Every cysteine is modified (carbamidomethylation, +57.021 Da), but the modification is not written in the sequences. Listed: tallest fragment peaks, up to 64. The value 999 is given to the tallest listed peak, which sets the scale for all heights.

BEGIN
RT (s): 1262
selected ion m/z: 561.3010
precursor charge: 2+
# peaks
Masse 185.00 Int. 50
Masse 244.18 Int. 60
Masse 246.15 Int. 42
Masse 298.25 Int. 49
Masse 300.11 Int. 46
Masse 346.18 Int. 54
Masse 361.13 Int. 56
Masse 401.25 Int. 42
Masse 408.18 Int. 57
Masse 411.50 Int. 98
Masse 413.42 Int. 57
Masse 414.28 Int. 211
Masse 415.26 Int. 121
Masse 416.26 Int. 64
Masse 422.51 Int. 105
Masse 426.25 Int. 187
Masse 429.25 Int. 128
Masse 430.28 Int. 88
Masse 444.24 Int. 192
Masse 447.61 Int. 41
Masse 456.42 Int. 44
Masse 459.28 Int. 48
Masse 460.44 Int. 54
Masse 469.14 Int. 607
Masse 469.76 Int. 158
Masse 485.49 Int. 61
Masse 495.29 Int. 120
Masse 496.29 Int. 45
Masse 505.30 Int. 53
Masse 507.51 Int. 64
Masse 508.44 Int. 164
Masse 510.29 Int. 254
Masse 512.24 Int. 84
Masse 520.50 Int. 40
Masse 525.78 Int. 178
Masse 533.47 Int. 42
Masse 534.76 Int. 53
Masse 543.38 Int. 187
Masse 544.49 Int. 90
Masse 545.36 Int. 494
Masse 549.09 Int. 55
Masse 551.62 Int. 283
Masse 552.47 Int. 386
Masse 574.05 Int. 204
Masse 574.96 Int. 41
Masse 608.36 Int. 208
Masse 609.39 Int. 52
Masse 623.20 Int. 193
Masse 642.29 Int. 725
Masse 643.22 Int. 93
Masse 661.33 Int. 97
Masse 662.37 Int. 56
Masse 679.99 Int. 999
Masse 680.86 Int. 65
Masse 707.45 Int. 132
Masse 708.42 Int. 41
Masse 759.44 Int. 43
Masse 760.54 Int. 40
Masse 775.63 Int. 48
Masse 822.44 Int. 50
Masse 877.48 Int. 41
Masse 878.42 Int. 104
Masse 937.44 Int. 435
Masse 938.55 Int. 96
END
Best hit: ALN[+0.9840]DVLNHPK, 99%
Chemical formula: C49H80N14O16; Monoisotopic mass: 1120.5877 Da; Error: -0.2 ppm; Intensity explained: 28%; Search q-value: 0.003; Source protein: ATP synthase subunit delta (atpH, P37811); Location: 43-52; Species: Bacillus subtilis; Measured neutral mass: 1120.587 Da
Identified fragments: 469.14 [y8 2+]; 937.44 [y8]; 552.47 [p-H2O 2+]; 608.36 [y5]; 525.78 [y9 2+]; 707.45 [y6]; 495.29 [y4]; 878.42 [b8]; 938.55 [y8 M+1]; 244.18 [y2]; 185.00 [b2]; 822.44 [y7]; 300.11 [b3]; 708.42 [y6 M+1]

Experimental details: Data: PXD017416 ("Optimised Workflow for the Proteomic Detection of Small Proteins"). Derived from Bacillus subtilis subsp. subtilis str. 168. Sample conditions: strain: 168 trp+; material: cells (intracellular proteins); extract: Lys-C digest; method: LTQ Orbitrap Elite, CID. How were the ions fragmented? By CID. Fragments were measured at unit resolution, so match them within 0.5 m/z.